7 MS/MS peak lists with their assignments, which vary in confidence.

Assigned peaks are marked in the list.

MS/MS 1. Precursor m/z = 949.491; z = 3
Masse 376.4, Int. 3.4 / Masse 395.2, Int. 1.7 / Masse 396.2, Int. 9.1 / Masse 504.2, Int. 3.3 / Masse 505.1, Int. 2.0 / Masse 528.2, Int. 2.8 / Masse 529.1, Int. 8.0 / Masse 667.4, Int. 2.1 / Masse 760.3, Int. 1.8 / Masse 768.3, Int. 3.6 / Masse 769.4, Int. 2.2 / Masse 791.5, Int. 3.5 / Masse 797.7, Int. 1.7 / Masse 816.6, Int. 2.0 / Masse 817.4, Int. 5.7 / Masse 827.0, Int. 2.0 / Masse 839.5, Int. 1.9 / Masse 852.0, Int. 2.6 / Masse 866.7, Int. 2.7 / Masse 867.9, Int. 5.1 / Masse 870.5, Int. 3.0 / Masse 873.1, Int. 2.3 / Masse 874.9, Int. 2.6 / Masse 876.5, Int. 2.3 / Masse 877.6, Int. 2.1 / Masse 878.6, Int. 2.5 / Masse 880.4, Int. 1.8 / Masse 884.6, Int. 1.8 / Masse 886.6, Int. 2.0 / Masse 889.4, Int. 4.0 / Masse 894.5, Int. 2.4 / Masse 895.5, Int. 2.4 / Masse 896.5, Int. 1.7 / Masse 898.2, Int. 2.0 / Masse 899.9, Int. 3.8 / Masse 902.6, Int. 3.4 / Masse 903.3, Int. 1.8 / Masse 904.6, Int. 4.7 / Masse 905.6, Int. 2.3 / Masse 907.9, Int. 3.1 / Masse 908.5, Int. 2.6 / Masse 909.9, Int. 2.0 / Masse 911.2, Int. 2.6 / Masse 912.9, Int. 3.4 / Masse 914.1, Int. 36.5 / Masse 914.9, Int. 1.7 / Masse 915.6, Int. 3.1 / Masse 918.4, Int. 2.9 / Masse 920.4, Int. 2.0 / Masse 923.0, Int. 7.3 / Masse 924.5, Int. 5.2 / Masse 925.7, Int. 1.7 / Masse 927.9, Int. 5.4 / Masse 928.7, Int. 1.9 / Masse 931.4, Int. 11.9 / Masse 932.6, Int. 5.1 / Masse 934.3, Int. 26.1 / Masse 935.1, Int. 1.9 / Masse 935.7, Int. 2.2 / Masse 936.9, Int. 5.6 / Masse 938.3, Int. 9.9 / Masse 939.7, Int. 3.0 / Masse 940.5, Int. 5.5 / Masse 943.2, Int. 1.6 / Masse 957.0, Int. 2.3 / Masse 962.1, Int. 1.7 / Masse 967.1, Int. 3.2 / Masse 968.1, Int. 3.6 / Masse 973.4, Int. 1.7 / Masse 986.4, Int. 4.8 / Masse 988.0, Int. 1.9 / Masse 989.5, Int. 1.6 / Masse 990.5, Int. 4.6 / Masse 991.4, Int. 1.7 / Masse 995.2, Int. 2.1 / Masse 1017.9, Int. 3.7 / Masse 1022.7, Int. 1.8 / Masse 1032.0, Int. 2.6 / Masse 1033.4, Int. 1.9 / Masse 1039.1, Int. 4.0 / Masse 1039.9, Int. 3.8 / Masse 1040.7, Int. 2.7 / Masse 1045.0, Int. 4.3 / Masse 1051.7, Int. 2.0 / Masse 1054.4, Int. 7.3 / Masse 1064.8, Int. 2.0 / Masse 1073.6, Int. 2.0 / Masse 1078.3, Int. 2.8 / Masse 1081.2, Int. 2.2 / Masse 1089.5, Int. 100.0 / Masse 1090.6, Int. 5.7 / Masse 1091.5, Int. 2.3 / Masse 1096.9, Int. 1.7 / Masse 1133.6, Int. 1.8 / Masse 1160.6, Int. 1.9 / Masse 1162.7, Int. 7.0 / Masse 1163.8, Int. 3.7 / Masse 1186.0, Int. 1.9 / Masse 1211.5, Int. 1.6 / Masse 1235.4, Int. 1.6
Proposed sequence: no peptide assigned

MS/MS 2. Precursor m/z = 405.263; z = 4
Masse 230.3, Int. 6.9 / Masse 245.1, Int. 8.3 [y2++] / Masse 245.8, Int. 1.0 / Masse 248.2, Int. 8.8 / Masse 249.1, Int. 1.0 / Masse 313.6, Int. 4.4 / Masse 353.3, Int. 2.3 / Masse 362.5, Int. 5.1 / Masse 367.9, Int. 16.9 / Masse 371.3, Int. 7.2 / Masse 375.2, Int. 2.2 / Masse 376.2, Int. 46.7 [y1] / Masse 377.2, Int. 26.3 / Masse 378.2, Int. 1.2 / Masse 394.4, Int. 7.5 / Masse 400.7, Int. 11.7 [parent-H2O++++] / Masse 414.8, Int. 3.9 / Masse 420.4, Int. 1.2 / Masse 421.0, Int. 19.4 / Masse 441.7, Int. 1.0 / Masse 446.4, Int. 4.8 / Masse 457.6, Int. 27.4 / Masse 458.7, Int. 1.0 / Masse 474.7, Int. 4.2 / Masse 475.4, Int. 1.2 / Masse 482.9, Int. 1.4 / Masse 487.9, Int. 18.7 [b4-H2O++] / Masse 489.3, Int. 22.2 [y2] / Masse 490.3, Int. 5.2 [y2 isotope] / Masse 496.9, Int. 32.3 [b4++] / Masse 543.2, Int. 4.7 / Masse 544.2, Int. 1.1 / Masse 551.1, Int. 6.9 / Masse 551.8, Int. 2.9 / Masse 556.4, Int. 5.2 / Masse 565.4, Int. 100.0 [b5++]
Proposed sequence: [TMT6plex]-EK[TMT6plex]YLHLK[TMT6plex]
P(correct): 0.65
Lower-ranked matches: anything else - 0.35

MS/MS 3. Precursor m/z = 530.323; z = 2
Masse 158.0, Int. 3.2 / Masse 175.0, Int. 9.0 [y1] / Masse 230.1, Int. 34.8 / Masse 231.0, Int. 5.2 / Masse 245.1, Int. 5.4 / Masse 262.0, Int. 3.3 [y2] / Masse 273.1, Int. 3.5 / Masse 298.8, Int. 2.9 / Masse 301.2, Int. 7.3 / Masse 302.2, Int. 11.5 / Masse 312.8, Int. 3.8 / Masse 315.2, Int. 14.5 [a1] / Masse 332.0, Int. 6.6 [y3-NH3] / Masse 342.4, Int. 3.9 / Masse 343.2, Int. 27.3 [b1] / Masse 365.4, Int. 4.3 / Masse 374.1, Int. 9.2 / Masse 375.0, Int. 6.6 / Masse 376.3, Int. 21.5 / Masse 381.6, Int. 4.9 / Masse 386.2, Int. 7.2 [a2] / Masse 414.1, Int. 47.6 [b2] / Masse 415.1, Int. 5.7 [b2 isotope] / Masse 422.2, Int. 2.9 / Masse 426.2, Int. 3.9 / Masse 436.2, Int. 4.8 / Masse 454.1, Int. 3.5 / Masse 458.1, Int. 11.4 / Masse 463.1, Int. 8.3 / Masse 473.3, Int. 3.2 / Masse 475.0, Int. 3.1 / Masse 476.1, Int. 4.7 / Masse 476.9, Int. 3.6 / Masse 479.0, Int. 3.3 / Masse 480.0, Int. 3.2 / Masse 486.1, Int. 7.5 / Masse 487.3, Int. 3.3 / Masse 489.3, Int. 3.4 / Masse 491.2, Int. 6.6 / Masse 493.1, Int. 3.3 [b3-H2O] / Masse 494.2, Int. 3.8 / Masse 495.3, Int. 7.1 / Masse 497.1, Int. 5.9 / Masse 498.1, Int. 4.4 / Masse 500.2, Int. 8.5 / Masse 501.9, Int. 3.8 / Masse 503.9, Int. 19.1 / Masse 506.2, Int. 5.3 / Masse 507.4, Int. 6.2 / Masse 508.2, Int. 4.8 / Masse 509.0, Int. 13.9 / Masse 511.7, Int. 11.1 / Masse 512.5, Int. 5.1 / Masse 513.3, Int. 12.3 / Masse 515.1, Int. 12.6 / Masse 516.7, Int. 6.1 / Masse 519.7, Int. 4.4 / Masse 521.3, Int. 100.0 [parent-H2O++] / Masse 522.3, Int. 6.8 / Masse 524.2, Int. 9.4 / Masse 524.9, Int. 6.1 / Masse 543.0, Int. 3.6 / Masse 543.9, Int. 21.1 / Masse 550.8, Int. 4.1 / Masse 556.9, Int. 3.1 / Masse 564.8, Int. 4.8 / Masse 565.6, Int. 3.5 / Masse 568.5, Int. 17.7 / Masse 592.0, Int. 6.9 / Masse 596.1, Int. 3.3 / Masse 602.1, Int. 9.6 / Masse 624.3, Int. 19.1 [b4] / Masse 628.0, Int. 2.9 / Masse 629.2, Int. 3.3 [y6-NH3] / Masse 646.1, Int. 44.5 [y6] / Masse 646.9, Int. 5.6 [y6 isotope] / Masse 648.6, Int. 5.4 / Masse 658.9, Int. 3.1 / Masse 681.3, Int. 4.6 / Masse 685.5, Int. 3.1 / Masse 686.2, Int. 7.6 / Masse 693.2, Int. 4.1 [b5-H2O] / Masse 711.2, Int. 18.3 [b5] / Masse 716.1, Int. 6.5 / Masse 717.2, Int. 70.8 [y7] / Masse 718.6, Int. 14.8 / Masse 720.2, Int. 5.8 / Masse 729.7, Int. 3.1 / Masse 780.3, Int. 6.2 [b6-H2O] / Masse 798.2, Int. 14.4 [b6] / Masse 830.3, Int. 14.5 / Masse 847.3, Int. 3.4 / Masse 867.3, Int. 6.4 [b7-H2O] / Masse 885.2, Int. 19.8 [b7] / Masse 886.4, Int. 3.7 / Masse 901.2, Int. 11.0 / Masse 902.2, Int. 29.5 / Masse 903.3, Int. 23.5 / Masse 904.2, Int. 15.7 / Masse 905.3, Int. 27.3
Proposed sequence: [TMT6plex]-LAPLSSSR
P(correct): 0.80
Lower-ranked matches: anything else - 0.20

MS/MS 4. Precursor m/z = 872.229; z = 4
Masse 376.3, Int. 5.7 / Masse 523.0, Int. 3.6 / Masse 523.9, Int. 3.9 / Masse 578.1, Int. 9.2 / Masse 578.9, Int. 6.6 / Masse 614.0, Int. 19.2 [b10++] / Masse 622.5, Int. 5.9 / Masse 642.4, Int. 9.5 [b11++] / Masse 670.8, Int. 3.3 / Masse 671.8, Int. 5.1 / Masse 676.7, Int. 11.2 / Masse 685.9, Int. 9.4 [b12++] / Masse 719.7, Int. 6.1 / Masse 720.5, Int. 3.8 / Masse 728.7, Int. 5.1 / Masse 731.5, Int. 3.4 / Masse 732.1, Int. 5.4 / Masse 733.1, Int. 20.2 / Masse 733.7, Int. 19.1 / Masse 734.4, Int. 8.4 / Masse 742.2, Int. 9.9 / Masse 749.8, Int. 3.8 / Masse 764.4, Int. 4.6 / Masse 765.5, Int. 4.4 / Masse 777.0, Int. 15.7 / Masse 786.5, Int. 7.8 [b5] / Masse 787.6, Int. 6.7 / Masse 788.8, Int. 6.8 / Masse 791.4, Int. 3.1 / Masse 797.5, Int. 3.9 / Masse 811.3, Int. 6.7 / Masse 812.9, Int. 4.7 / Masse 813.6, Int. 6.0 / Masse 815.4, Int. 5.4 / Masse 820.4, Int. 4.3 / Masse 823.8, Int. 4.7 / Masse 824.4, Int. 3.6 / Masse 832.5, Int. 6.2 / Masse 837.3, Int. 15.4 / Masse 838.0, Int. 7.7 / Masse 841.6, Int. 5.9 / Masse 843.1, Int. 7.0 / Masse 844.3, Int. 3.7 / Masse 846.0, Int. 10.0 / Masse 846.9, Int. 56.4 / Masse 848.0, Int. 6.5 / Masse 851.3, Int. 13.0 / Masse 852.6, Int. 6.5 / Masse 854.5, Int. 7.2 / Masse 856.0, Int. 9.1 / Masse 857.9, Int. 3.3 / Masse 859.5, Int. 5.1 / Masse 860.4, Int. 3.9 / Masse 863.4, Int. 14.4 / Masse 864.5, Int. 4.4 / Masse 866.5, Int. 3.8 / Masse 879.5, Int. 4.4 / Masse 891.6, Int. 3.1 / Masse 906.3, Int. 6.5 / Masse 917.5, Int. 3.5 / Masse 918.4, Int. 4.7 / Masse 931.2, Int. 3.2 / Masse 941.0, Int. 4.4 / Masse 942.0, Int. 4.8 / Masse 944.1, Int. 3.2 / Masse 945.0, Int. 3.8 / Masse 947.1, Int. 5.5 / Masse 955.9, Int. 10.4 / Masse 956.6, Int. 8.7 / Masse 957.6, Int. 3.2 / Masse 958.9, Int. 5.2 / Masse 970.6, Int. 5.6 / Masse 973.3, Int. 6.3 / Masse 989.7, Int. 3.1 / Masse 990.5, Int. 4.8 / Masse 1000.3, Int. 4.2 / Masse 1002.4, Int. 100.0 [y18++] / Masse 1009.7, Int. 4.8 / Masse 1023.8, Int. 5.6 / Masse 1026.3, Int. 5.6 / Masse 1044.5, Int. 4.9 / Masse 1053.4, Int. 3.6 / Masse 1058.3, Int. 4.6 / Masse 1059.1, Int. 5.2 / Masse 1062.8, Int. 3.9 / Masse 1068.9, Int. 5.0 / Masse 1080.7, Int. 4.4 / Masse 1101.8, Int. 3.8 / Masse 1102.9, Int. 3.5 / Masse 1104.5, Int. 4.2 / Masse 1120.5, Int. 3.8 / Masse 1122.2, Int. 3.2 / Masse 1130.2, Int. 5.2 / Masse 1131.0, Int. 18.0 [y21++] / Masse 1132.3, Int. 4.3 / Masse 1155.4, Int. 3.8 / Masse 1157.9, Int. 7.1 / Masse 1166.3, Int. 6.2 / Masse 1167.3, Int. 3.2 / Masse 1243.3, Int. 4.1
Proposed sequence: [TMT6plex]-LDQLSGAQLAGSLPSPSSAIVQNQEQVHLLR
P(correct): 0.60
Lower-ranked matches: anything else - 0.40

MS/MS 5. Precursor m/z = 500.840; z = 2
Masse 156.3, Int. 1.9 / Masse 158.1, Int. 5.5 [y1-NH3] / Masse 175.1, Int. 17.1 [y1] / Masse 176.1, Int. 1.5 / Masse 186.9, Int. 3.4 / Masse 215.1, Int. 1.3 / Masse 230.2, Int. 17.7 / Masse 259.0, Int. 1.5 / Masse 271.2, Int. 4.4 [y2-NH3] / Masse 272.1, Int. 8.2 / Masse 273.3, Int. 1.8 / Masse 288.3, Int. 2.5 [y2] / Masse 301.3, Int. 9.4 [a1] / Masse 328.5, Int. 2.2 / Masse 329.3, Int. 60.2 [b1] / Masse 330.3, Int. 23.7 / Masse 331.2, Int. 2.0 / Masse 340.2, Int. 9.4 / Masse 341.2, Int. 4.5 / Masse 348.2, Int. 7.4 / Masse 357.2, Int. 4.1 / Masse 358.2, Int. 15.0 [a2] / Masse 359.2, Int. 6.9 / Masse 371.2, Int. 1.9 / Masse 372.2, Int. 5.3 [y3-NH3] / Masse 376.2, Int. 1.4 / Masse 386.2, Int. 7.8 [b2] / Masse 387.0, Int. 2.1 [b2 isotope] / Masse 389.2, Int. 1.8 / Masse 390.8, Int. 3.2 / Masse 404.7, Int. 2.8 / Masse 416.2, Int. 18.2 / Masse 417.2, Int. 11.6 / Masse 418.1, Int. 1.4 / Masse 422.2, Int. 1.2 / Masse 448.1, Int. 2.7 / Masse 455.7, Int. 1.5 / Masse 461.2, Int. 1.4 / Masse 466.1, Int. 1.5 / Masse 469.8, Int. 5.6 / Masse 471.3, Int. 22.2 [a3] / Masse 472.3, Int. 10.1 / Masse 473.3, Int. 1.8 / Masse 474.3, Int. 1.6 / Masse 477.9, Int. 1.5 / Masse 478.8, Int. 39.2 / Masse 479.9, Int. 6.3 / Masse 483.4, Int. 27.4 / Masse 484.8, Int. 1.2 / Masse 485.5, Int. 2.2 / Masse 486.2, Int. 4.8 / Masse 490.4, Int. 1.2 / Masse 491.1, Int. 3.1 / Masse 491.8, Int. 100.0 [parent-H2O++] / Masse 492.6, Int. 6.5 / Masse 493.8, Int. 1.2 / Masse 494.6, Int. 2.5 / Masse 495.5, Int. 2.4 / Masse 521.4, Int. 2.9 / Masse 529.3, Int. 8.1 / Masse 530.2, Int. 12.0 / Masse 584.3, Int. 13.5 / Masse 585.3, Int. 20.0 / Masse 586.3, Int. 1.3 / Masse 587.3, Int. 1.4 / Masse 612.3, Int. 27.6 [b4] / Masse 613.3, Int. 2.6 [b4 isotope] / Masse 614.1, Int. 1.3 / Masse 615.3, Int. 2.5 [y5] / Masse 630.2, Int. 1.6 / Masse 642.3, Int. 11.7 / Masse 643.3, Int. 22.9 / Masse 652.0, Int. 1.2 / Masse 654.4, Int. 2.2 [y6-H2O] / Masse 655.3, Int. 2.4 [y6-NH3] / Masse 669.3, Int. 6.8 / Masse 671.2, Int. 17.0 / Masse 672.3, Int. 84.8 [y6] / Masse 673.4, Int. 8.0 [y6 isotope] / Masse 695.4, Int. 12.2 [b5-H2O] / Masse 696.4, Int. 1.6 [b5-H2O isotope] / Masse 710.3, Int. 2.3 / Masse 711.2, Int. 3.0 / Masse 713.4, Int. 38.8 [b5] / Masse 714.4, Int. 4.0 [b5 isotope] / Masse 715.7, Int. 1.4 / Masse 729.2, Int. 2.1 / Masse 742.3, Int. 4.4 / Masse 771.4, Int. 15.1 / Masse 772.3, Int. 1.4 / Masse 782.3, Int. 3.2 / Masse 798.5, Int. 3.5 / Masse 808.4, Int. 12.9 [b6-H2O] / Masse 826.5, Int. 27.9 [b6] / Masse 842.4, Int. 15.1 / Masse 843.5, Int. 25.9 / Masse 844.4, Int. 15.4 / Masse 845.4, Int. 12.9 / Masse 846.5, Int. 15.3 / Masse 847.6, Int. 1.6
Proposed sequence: [TMT6plex]-VGILTLR
P(correct): 0.45
Lower-ranked matches: anything else - 0.55

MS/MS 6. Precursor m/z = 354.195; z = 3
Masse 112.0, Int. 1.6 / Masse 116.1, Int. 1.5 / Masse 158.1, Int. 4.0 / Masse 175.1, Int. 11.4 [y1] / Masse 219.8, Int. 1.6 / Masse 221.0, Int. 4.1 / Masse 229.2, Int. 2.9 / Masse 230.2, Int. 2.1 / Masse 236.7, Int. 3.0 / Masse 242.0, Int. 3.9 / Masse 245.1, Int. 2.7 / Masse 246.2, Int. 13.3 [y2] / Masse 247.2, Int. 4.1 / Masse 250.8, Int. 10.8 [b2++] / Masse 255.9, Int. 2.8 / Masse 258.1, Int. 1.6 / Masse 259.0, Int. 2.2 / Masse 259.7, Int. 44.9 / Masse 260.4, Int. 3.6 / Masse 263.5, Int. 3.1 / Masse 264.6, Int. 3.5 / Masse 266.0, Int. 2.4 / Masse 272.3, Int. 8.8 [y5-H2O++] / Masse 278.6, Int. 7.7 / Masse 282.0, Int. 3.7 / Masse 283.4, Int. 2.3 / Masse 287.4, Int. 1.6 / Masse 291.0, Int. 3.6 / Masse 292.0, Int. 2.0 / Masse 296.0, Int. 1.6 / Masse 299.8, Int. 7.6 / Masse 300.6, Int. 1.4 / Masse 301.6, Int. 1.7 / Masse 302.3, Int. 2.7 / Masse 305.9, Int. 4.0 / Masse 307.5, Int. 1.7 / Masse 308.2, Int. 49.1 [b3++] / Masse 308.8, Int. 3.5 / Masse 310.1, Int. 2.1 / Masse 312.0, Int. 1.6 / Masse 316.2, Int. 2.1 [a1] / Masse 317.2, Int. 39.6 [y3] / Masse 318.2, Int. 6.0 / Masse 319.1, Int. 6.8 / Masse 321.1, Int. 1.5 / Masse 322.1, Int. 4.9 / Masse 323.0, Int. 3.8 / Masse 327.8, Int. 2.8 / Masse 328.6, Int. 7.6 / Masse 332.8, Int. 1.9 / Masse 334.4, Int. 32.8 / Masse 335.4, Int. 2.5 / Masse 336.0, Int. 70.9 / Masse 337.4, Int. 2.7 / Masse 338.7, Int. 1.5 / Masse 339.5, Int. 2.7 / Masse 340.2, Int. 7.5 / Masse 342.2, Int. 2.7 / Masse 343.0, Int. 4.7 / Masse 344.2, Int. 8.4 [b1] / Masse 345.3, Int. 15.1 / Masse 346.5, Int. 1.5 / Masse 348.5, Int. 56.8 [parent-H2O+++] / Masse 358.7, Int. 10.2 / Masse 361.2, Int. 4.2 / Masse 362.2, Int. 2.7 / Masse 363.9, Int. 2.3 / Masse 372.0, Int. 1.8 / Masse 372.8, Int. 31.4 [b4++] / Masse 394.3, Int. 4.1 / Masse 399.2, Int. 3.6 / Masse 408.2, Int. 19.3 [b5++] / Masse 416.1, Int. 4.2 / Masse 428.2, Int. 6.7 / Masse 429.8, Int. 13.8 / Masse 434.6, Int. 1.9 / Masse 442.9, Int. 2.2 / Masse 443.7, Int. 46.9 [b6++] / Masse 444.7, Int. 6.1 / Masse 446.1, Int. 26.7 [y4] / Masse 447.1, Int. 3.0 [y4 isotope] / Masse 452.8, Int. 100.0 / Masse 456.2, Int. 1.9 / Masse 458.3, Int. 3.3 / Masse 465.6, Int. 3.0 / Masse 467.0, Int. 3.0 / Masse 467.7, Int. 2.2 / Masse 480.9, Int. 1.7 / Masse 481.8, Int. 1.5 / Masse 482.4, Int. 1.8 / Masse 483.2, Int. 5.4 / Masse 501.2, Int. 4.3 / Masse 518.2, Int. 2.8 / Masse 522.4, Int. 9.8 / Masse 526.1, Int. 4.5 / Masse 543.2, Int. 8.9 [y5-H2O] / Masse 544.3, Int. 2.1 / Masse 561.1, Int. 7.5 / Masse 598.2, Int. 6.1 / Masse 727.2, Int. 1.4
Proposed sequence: [TMT6plex]-NRDEAAR
P(correct): 0.95
Monoisotopic mass: 1059.5624 Da
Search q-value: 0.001
Protein's organism: Mus musculus

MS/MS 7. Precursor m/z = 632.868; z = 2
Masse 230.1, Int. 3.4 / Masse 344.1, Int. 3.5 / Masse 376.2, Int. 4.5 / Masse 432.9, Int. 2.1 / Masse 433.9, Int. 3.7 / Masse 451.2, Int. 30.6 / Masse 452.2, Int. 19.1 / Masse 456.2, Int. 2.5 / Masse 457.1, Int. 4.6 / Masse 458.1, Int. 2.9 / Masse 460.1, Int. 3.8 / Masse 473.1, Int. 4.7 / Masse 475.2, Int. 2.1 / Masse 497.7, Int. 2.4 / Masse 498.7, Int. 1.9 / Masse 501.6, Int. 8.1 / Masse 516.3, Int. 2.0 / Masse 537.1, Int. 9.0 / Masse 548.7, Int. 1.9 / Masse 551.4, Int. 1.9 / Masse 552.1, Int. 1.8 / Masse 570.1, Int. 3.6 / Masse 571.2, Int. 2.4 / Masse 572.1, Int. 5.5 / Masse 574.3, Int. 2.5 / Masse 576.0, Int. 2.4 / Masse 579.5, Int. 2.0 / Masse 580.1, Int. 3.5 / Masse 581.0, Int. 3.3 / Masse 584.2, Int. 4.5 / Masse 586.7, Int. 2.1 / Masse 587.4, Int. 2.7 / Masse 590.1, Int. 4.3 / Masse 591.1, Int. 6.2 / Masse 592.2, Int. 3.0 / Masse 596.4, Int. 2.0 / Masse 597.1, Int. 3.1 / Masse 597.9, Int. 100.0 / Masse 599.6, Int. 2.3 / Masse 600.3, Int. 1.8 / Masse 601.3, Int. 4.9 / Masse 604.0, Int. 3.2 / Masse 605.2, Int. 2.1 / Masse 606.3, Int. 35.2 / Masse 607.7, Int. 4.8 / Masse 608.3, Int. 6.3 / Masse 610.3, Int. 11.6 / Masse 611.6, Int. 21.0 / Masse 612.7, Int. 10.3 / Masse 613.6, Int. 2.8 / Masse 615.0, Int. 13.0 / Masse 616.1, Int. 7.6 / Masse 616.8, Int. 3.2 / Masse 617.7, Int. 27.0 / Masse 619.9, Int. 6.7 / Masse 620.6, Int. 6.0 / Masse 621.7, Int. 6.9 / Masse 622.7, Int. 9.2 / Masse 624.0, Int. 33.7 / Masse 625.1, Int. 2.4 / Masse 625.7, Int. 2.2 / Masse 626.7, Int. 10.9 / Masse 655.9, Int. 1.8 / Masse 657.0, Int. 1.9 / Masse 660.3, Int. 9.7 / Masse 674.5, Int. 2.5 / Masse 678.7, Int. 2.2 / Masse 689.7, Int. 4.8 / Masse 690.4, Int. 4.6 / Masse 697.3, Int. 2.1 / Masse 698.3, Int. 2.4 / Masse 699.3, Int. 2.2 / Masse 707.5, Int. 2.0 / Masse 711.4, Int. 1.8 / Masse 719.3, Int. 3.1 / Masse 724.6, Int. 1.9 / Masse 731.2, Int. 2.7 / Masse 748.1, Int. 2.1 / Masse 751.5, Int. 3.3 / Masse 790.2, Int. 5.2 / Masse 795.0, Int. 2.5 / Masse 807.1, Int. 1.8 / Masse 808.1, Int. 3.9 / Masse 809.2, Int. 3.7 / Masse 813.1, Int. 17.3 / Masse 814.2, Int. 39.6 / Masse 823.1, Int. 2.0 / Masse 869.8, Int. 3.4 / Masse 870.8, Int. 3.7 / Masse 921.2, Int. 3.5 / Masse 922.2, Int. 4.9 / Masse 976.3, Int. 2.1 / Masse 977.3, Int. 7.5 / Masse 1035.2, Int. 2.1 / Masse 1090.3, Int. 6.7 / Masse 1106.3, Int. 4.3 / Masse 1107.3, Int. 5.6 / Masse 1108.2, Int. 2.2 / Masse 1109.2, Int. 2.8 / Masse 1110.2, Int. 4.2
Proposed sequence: no peptide assigned

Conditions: Organism of origin: Mus musculus. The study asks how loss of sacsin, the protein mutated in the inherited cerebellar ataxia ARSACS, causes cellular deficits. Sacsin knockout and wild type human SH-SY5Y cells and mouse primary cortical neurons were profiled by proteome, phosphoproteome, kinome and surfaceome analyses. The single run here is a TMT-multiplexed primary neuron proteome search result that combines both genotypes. The proteins were cleaved with trypsin. Fragmentation mode: CID. Fragment tolerance: 0.5 m/z.